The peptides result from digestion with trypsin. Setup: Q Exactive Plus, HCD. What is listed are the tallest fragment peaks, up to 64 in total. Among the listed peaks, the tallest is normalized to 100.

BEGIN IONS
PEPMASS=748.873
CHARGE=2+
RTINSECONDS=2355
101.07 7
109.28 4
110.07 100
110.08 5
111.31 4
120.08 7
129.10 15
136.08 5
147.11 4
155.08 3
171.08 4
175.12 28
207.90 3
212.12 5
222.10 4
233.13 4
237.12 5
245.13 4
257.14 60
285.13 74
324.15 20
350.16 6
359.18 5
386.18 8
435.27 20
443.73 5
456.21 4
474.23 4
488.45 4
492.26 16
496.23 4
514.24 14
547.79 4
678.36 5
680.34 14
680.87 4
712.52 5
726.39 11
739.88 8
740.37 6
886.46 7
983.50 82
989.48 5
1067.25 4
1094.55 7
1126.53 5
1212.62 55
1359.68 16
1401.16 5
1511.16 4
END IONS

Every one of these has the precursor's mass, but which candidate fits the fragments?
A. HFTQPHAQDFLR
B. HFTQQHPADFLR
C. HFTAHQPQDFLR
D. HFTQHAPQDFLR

HFTQPHAQDFLR (A). The matched b and y ions number 14 for A, 11 for B, 9 for C and 12 for D.

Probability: 99%
Explained peaks:
immonium Q 101.07
immonium H 110.07
immonium F 120.08
y_1+ 175.12
a_2+ 257.14
b_2+ 285.13
b_3+ 386.18
y_3+ 435.27
y_7++ 443.73
b_8++ 474.23
y_8++ 492.26
b_4-H2O+ 496.23
b_4+ 514.24
y_5+ 678.36
y_11++ 680.34
precursor-H2O++ 739.88
precursor-NH3++ 740.37
y_7+ 886.46
y_8+ 983.50
y_9-NH3+ 1094.55
y_10+ 1212.62
y_11+ 1359.68